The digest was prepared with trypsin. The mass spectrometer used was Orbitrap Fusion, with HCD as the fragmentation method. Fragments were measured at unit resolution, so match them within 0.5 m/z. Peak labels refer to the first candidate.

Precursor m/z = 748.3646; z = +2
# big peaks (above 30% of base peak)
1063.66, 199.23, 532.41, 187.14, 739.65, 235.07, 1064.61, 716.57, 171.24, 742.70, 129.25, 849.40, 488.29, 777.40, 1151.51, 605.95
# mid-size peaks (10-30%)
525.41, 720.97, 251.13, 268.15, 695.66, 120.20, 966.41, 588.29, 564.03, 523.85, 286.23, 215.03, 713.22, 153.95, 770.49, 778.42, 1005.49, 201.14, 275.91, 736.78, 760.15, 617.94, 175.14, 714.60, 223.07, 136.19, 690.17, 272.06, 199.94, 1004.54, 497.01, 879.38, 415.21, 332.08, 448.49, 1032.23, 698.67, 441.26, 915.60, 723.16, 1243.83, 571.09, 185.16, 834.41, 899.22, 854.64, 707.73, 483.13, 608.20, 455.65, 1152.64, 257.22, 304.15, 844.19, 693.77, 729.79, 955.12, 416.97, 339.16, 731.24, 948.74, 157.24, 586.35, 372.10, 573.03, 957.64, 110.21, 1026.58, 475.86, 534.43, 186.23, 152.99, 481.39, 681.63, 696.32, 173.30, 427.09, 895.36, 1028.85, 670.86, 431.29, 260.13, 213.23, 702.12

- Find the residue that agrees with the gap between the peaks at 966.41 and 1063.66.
  They sit 97.25 apart, and that matches proline (P) (residue mass 97.05).

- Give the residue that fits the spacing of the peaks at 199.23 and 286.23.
  Observed difference: 87.00. Matching residue: serine (S). Residue mass: 87.03.

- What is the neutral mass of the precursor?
  1494.715 Da, the result of (m/z minus 1.00728) times 2.

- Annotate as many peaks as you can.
  Imm-F 120.20, a2 171.24, y1 175.14, b2 199.23, b3-18 268.15, b3 286.23, y2 304.15, b4-18 415.21, y8^2 532.41, y9^2 605.95, precursor-18^2 739.65, y6 879.38, y7 966.41, y8 1063.66, y8 M+1 1064.61

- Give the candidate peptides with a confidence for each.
  VVSM[Oxidation]PSWELFER (0.99)